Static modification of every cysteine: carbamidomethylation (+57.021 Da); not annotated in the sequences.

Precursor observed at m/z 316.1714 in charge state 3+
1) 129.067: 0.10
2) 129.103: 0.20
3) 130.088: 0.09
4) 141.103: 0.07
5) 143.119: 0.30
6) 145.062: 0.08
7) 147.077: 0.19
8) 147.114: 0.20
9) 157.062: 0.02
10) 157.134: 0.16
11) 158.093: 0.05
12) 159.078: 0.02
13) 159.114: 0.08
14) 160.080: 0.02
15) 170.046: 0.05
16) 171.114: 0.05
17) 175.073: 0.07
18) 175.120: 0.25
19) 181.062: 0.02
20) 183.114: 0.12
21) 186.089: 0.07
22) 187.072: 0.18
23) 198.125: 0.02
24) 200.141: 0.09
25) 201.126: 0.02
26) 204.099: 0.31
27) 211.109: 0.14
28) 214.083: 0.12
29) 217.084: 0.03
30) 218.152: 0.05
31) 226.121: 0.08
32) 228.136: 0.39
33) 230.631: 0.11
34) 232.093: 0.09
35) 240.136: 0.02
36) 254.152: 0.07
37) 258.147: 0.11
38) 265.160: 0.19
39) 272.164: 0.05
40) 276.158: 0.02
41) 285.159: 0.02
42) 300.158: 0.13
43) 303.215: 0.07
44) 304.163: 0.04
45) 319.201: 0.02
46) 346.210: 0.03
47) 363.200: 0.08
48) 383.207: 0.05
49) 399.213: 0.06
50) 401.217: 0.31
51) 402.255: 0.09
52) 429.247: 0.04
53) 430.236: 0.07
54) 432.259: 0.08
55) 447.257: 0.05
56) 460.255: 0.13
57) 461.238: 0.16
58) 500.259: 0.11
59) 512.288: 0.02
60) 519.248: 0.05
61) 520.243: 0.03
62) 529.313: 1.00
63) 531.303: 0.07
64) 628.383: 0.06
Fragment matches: 147.11 -> y1 +K, 303.22 -> y2 +R, 432.26 -> y3 +E, 529.31 -> y4 +P, 265.16 -> y4++, 628.38 -> y5 +V, 430.24 -> y8++ +SGS, 175.07 -> b2 +SS, 232.09 -> b3 +G, 129.10 -> y1-H2O, 130.09 -> y1-NH3, 512.29 -> y4-NH3, 157.06 -> b2-H2O, 214.08 -> b3-H2O, 147.08 -> a2, 204.10 -> a3, 383.21 -> int(PER)
Top candidate: SSGSVPERK (confidence 99%)
PTMs: none; Chemical formula: C38H67N13O15; Calculated monoisotopic mass: 945.4880 Da; Intensity explained: 40%; Precursor neutral mass: 945.492 Da; Termini: one end was not made by the enzyme; Order not fixed by the main ion series: none

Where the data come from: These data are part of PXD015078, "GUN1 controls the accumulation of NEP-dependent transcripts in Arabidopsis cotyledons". Species of origin: Arabidopsis thaliana. Sample details: strain: Col-0; genotype: wild type; material: seedlings (cotyledons); treatment: lincomycin; time: 6 days after sowing; extract: soluble protein fraction. Enzyme: trypsin. The instrument in this experiment was Q Exactive.